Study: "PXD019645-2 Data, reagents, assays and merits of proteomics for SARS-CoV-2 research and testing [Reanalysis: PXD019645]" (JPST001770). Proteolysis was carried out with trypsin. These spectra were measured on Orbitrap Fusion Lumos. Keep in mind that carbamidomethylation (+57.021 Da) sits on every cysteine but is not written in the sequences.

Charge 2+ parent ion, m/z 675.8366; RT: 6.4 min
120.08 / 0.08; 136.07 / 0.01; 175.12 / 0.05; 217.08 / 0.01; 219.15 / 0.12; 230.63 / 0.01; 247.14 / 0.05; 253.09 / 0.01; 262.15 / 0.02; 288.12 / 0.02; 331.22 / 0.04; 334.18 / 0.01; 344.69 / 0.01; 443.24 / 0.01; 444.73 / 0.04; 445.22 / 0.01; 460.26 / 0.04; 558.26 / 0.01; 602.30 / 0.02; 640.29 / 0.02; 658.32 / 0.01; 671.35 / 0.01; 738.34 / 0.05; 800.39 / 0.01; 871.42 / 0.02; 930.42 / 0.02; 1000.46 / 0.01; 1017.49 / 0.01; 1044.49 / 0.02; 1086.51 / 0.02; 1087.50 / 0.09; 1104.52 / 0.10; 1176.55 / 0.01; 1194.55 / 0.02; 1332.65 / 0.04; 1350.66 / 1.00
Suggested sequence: FVSEAELDERR
Reliability: 99%
Could also be: n/a
Molecular formula: C57H91N17O21 | Calculated mass: 1349.6575 Da | Error: +0.8 ppm | Intensity explained: 87% | Bond coverage: 8 of 10 | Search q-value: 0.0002 | Observed mass: 1349.659 Da
What each peak is:
  1350.66 precursor
  219.15 a2
  1104.52 y9
  1087.50 y9-NH3
  120.08 imm. F
  175.12 y1
  247.14 b2
  460.26 y3
  331.22 y2
  444.73 y7²⁺
  871.42 y7-NH3
  602.30 y10²⁺
  288.12 int SEA
  1086.51 y9-H2O
  671.35 y5-NH3
  800.39 y6-NH3
  334.18 b3
  1176.55 b10
  443.24 y3-NH3
  558.26 y4-NH3
  1017.49 y8
  1000.46 y8-NH3
  344.69 y5²⁺